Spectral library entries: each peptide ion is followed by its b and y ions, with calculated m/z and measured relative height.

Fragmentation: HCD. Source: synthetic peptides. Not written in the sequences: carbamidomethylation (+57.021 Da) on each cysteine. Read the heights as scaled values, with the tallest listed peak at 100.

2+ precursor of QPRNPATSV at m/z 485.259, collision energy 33
{118.086, 35} y1
{205.118, 100} y2
{248.635, 1} b4^2
{297.161, 10} b5^2
{306.166, 13} y3
{332.680, 3} b6^2
{382.220, 6} b3
{383.204, 4} b7^2
{426.720, 37} b8^2
{474.256, 6} y5
{496.263, 30} b4
{593.315, 3} b5
{664.353, 42} b6
{744.400, 6} y7
{765.400, 34} b7
{841.453, 7} y8
{852.432, 14} b8

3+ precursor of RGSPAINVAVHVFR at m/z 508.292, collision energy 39
{175.119, 40} y1
{199.611, 2} b4^2
{279.661, 28} y4^2
{291.672, 5} b6^2
{301.162, 12} b3
{322.187, 14} y2
{329.195, 5} y5^2
{348.693, 6} b7^2
{364.714, 4} y6^2
{398.227, 6} b8^2
{414.248, 2} y7^2
{421.256, 25} y3
{469.252, 100} b5
{483.280, 1} b10^2
{558.315, 46} y4
{582.336, 37} b6
{657.383, 34} y5
{696.379, 64} b7
{728.420, 41} y6
{795.447, 5} b8
{827.489, 11} y7
{866.484, 7} b9
{941.532, 12} y8
{965.553, 4} b10

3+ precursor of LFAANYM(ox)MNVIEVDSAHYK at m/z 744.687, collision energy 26
{147.113, 9} y1
{261.160, 65} b2
{310.176, 4} y2
{332.197, 35} b3
{403.234, 13} b4
{518.272, 9} y4
{531.267, 13} y9^2
{605.304, 13} y5
{680.340, 9} b6
{720.331, 26} y6
{776.860, 30} y13^2
{819.400, 26} y7
{858.392, 26} y14^2
{915.413, 39} y15^2
{948.442, 65} y8
{950.932, 39} y16^2
{958.416, 9} b8
{986.451, 100} y17^2
{1061.526, 65} y9
{1072.459, 17} b9
{1160.595, 9} y10
{1171.527, 13} b10

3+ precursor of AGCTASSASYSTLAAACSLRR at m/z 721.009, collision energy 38
{129.066, 27} b2
{175.119, 57} y1
{289.096, 29} b3
{390.144, 4} b4
{452.743, 8} y8^2
{461.181, 4} b5
{509.285, 5} y9^2
{559.809, 9} y10^2
{603.325, 14} y11^2
{684.856, 13} y12^2
{691.367, 5} y5
{728.372, 41} y13^2
{762.404, 6} y6
{763.891, 35} y14^2
{807.407, 61} y15^2
{833.441, 12} y7
{850.923, 100} y16^2
{886.441, 68} y17^2
{904.478, 11} y8
{936.965, 35} y18^2
{1017.562, 4} y9
{1205.642, 6} y11

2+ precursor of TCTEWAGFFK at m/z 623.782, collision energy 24
{147.113, 6} y1
{262.086, 56} b2
{294.181, 9} y2
{363.133, 6} b3
{441.250, 3} y3
{492.176, 6} b4
{493.243, 1} y8^2
{498.271, 12} y4
{569.308, 11} y5
{573.258, 22} y9^2
{678.255, 2} b5
{749.292, 2} b6
{755.388, 25} y6
{806.314, 1} b7
{884.430, 23} y7
{953.382, 3} b8
{985.478, 100} y8
{1100.451, 2} b9
{1145.508, 3} y9

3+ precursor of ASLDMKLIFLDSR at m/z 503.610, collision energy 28
{159.076, 29} b2
{175.119, 3} y1
{245.635, 6} y4^2
{262.151, 72} y2
{272.160, 1} b3
{319.169, 14} y5^2
{377.178, 49} y3
{380.207, 2} b7^2
{387.187, 4} b4
{490.262, 55} y4
{496.300, 18} y8^2
{510.283, 1} b9^2
{518.228, 6} b5
{561.821, 33} y9^2
{619.334, 66} y10^2
{637.330, 100} y5
{646.323, 9} b6
{675.876, 87} y11^2
{719.392, 57} y12^2
{750.414, 41} y6
{759.407, 42} b7
{863.499, 38} y7
{872.491, 20} b8
{991.594, 6} y8
{1019.559, 8} b9
{1122.634, 2} y9

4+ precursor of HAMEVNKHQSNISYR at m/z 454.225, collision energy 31
{175.119, 14} y1
{209.103, 27} b2
{213.111, 1} y3^2
{269.653, 1} y4^2
{316.489, 1} b8^3
{338.182, 22} y2
{340.144, 9} b3
{359.175, 2} b9^3
{388.186, 4} b10^3
{425.214, 100} y3
{469.186, 33} b4
{474.229, 4} b8^2
{502.749, 6} y8^2
{538.298, 19} y4
{566.797, 1} y9^2
{568.255, 7} b5
{581.775, 9} b10^2
{623.818, 5} y10^2
{638.796, 14} b11^2
{652.341, 11} y5
{682.298, 2} b6
{737.873, 1} y12^2
{739.373, 9} y6
{810.393, 4} b7
{867.432, 6} y7
{1004.491, 3} y8

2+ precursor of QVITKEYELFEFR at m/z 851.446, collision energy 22
{175.119, 14} y1
{228.134, 55} b2
{322.187, 67} y2
{341.218, 45} b3
{442.266, 12} b4
{451.230, 23} y3
{570.361, 24} b5
{598.298, 13} y4
{681.340, 36} y10^2
{699.404, 28} b6
{711.382, 37} y5
{737.882, 100} y11^2
{787.417, 11} y12^2
{840.425, 33} y6
{862.467, 11} b7
{991.509, 14} b8
{1003.488, 41} y7
{1104.594, 25} b9
{1132.531, 88} y8
{1251.662, 9} b10
{1260.626, 35} y9
{1361.674, 77} y10
{1380.705, 13} b11
{1474.758, 33} y11

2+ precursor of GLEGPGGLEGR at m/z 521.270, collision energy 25
{171.113, 62} b2
{175.119, 1} y1
{232.140, 14} y2
{300.155, 16} b3
{343.185, 51} y7^2
{357.177, 14} b4
{361.183, 15} y3
{371.696, 31} y8^2
{436.217, 42} y9^2
{454.230, 2} b5
{474.267, 9} y4
{492.759, 4} y10^2
{511.251, 4} b6
{531.289, 19} y5
{568.273, 1} b7
{588.310, 13} y6
{681.357, 1} b8
{685.363, 74} y7
{742.384, 100} y8
{810.399, 2} b9
{871.427, 40} y9

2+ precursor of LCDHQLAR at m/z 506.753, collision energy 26
{175.119, 16} y1
{246.156, 3} y2
{274.122, 27} b2
{312.682, 11} y5^2
{359.240, 12} y3
{370.196, 23} y6^2
{389.149, 14} b3
{450.211, 100} y7^2
{487.299, 21} y4
{526.208, 10} b4
{624.358, 34} y5
{654.266, 4} b5
{739.385, 71} y6
{767.350, 5} b6
{838.388, 13} b7
{899.415, 15} y7

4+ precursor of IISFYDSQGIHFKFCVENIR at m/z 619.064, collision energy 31
{175.119, 15} y1
{227.175, 41} b2
{314.207, 3} b3
{402.246, 3} y3
{531.289, 4} y4
{533.279, 5} y8^2
{578.963, 9} y14^3
{606.813, 5} y9^2
{630.357, 4} y5
{671.660, 27} y16^3
{675.343, 30} y10^2
{720.683, 5} y17^3
{749.693, 10} y18^3
{760.396, 26} y12^2
{787.388, 5} y19^3
{790.388, 13} y6
{824.425, 10} y13^2
{842.430, 15} b14^2
{867.941, 47} y14^2
{925.454, 69} y15^2
{937.456, 23} y7
{1006.986, 100} y16^2
{1065.551, 16} y8
{1080.520, 9} y17^2
{1124.562, 11} b10
{1212.619, 14} y9
{1349.678, 5} y10

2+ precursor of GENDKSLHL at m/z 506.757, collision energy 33
{132.102, 8} y1
{187.071, 64} b2
{269.161, 100} y2
{299.190, 4} y5^2
{301.114, 9} b3
{356.703, 10} y6^2
{382.245, 14} y3
{413.725, 46} y7^2
{416.141, 15} b4
{441.209, 40} b8^2
{469.277, 36} y4
{478.246, 9} y8^2
{544.236, 9} b5
{597.372, 35} y5
{631.268, 16} b6
{712.399, 34} y6
{744.352, 48} b7
{826.442, 43} y7
{881.411, 10} b8

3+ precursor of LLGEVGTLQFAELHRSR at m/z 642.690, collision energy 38
{175.119, 20} y1
{227.175, 22} b2
{262.151, 10} y2
{284.197, 9} b3
{334.701, 2} y5^2
{399.222, 2} y6^2
{413.239, 2} b4
{418.252, 2} y3
{508.275, 2} y8^2
{555.311, 3} y4
{572.305, 8} y9^2
{628.847, 10} y10^2
{668.395, 10} y5
{670.377, 5} b7
{679.370, 14} y11^2
{707.881, 49} y12^2
{757.415, 43} y13^2
{821.937, 7} y14^2
{850.447, 100} y15^2
{868.475, 5} y7
{906.989, 20} y16^2
{1015.543, 7} y8
{1143.602, 2} y9